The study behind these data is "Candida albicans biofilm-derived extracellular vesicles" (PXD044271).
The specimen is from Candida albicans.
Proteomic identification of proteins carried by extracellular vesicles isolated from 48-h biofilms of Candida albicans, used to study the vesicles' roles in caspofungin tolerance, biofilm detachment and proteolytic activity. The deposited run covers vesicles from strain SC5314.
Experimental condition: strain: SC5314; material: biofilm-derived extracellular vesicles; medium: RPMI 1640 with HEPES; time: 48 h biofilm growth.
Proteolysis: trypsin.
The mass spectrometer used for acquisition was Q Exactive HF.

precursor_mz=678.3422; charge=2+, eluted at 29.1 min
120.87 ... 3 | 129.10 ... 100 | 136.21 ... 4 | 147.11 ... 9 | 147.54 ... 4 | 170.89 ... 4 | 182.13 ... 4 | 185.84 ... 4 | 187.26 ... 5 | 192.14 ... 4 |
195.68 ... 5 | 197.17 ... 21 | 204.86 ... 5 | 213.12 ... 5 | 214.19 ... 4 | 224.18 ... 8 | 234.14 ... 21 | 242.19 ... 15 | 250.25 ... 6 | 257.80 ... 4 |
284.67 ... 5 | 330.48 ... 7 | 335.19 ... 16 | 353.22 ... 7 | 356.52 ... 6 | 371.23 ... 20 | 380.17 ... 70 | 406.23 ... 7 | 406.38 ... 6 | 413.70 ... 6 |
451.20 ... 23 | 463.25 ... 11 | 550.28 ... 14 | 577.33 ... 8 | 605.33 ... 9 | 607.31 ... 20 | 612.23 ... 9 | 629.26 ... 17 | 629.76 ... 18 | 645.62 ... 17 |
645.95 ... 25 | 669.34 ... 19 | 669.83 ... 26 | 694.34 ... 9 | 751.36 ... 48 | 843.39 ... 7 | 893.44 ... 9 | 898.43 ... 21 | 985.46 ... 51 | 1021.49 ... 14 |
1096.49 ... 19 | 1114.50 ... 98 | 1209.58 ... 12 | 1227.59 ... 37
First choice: KIESFGSGSGATSK (99%)
Calculated mass: 1354.6729 Da
Error: -2.2 ppm
Share of listed intensity explained: 67%
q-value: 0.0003
From protein: Peptidyl-prolyl cis-trans isomerase (CYP1, P22011)
Annotation:
129.10 → y1-H2O
1114.50 → y12
985.46 → y11
751.36 → y9
1227.59 → y13
669.83 → parent-NH3^2+
234.14 → y2
898.43 → y10
607.31 → y7
371.23 → b3
669.34 → parent-H2O^2+
1096.49 → y12-H2O
335.19 → y3
242.19 → b2
550.28 → y6
1021.49 → b11
1209.58 → b13
463.25 → y5
605.33 → b5
694.34 → y8
893.44 → b9
147.11 → y1
224.18 → b2-H2O
353.22 → b3-H2O
406.23 → y4
214.19 → a2